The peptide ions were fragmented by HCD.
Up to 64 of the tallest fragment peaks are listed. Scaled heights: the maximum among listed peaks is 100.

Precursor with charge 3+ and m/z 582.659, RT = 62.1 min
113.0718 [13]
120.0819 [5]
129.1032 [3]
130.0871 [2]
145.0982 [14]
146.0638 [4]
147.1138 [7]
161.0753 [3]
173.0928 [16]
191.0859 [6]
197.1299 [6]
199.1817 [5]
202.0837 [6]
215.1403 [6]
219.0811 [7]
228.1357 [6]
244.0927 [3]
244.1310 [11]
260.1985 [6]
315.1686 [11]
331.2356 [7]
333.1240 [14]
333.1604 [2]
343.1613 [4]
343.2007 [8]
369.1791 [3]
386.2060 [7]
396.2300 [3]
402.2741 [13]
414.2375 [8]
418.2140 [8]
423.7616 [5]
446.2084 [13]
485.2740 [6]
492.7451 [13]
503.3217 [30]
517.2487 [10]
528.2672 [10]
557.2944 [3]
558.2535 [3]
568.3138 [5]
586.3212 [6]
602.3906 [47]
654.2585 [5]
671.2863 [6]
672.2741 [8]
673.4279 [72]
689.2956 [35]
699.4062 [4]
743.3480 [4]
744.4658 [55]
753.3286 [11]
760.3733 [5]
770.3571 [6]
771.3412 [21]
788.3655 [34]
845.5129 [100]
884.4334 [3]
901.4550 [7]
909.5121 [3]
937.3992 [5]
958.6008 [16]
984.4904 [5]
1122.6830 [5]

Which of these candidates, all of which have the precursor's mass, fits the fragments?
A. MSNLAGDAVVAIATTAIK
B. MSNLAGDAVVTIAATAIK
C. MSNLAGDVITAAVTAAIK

C, peptide MSNLAGDVITAAVTAAIK. In terms of matched b and y ions, the counts are 8 for A, 9 for B and 17 for C.

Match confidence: 99%
Peak labels:
* 845.5129 = y9
* 673.4279 = y7
* 744.4658 = y8
* 602.3906 = y6
* 689.2956 = b7
* 788.3655 = b8
* 503.3217 = y5
* 771.3412 = b8-NH3
* 173.0928 = int TA
* 958.6008 = y10
* 333.1240 = b3
* 145.0982 = int TA-CO
* 446.2084 = b4
* 402.2741 = y4
* 315.1686 = int SNL
* 244.1310 = int TAA
* 517.2487 = b5
* 418.2140 = a4
* 343.2007 = int TAAV
* 672.2741 = b7-NH3
* 331.2356 = y3
* 901.4550 = b9
* 219.0811 = b2
* 386.2060 = int SNLA
* 147.1138 = y1
* 197.1299 = int IT-H2O
* 671.2863 = b7-H2O
* 260.1985 = y2
* 228.1357 = int NL
* 202.0837 = int SN
* 215.1403 = int IT
* 770.3571 = b8-H2O
* 191.0859 = a2
* 984.4904 = b10-H2O
* 760.3733 = a8
* 343.1613 = int AGDV
* 244.0927 = int AGD
* 129.1032 = y1-H2O
* 130.0871 = y1-NH3